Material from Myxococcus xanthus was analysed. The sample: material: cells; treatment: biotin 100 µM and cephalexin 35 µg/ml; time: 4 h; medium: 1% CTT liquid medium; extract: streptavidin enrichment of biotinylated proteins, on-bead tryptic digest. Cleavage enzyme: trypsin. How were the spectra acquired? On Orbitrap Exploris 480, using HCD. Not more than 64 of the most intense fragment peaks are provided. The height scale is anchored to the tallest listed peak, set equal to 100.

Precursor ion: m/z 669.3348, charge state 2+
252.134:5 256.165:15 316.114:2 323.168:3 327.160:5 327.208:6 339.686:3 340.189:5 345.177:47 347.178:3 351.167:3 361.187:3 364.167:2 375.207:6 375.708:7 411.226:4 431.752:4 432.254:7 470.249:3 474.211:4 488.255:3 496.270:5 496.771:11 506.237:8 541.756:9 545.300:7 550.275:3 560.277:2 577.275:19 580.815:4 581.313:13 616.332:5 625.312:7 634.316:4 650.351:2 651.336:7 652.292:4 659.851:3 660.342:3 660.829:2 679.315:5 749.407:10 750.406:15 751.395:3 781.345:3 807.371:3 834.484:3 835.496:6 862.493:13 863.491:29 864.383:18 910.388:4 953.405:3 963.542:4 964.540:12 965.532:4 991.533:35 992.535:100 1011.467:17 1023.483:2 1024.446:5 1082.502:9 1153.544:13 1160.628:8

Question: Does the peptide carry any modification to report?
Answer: Yes. Present: carbamidomethylation on C9.

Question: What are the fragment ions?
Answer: 577.28 is y10(2+), 1011.47 is y8, 256.17 is b3, 1153.54 is y10, 1082.50 is y9, 541.76 is y9(2+), 506.24 is y8(2+), 679.32 is y5, 807.37 is y6, 550.28 is y4

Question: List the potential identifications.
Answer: AIAAFGQEC[Carbamidomethyl]SRK
Assignment confidence: almost certain, 99%

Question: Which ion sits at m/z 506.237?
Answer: mz=506.237; ion=y8(2+); description=the last 8 residues (FGQECSRK), charge 2+

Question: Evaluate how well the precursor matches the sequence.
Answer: -0.5 ppm, based on a calculated m/z of 669.3352.

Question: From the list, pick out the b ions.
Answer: b3.

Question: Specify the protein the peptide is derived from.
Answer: Crp/Fnr family transcriptional regulator (BHS09_31380, A0AAE6G5U2), residues 349 to 360; number of other genes with the same peptide: 1.